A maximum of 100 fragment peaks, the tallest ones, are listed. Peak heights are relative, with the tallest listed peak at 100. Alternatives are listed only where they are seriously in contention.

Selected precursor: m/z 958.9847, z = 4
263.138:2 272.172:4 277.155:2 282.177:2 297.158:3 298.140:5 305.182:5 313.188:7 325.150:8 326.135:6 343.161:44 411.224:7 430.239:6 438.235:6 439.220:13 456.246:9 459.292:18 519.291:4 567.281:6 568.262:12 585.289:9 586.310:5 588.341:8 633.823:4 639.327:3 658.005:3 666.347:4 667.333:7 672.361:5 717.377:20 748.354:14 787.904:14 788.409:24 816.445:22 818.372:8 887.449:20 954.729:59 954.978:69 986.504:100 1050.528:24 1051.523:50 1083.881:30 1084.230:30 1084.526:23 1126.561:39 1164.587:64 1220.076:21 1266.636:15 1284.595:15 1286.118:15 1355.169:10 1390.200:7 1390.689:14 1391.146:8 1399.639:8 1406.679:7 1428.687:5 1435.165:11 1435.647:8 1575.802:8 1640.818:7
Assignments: 325.150 b3-H2O | 326.135 b3-NH3 | 343.161 b3 | 438.235 b4-H2O | 439.220 b4-NH3 | 456.246 b4 | 567.281 b5-H2O | 568.262 b5-NH3 | 585.289 b5 | 658.005 y17³⁺ | 666.347 b6-H2O | 667.333 b6-NH3 | 887.449 y15²⁺ | 954.729 prec-NH3⁴⁺ | 954.978 prec-NH3⁴⁺ iso1 | 986.504 y17²⁺ | 1050.528 y27³⁺ | 1126.561 y29³⁺ | 1164.587 b21²⁺ | 1286.118 y22²⁺
ID: QDVIEVIEKAHNNELEPTPGNTLRQTFENQVNR
Confidence in the match: probable
Other contenders: none in contention
Chemical formula: C163H262N50O57; Bond coverage: 8 of 32; Taxon: Mus musculus; Measured neutral mass: 3831.910 Da
Another precursor seems to contribute: NGSFWRPPPLNPYLHGMSEEQETEAFVEEPSKK (4+), giving 459.292 y4 | 717.377 y6 | 748.354 b6 | 816.445 y7 | 1266.636 b11

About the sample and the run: Sampled organism(s): Mus musculus. Conditions of this sample: material: nuclear extract; extract: GFP-trap immunoprecipitate. enzyme=trypsin. Fragment spectra were generated by HCD and measured on Q Exactive HF-X.